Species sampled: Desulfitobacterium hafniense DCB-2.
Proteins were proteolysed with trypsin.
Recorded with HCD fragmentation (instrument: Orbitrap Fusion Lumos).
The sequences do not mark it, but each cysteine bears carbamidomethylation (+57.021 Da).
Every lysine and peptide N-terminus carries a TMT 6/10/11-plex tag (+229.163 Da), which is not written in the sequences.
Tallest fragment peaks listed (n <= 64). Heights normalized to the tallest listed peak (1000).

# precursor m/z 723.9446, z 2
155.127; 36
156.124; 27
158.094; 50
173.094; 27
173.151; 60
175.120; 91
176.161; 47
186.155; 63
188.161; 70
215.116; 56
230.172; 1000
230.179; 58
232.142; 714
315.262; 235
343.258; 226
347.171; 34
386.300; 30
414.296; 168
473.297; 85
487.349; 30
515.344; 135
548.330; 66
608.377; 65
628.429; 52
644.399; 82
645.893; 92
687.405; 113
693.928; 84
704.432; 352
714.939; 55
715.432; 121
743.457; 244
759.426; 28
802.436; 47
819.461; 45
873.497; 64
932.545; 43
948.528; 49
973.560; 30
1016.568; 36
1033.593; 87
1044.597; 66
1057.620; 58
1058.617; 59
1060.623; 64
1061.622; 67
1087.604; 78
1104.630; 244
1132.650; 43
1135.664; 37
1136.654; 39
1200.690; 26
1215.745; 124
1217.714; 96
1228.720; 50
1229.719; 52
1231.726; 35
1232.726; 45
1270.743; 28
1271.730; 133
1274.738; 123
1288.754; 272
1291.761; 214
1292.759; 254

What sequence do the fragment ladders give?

The precursor at m/z 723.9446 with charge 2+ has a neutral mass of 1445.875 Da.

The y series goes from the C-terminus, and its starting value is water plus a proton (19.018):
y1 175.120: +156.102 = R
y2 232.142: +57.022 = G
y3 347.171: +115.029 = D
y4 704.432: +357.261 = K(+229.16)
y5 819.461: +115.029 = D
y6 932.545: +113.084 = L/I
y7 1033.593: +101.048 = T
y8 1104.630: +71.037 = A
From the final y ion to the whole peptide (MH+): 342.25 = L/I with the terminal +229.16

Starting from a proton (1.007), the b series reads from the N-terminus:
b1 343.258: +342.251 = L/I with the terminal +229.16
b2 414.296: +71.038 = A
b3 515.344: +101.048 = T
b4 628.429: +113.085 = L/I
b5 743.457: +115.028 = D
b7 1215.745: +472.288 = a gap consistent with D + K(+229.16)
Mass difference, last b ion to MH+ minus H2O: 213.13 = a gap consistent with G + R, or N + V

This spectrum was matched to IATLDKDGR, which has a computed mass of 1445.861 Da. The masses do not tell L from I, so that choice is not read from the ladders.

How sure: secure, 99%
Assigned peaks:
ion	m/z
y1-NH3	158.09
int(AT)	173.09
y1	175.12
y2-NH3	215.12
intact tag	230.17
y2	232.14
a1	315.26
b1	343.26
y3	347.17
a2	386.30
b2	414.30
int(DK)	473.30
a3	487.35
b3	515.34
b7++	608.38
b4	628.43
y4-NH3	687.41
y4	704.43
p-H2O++	714.94
p-NH3++	715.43
b5	743.46
y5-NH3	802.44
y5	819.46
y6	932.55
y7-NH3	1016.57
y7	1033.59
y8-NH3	1087.60
y8	1104.63
b7	1215.75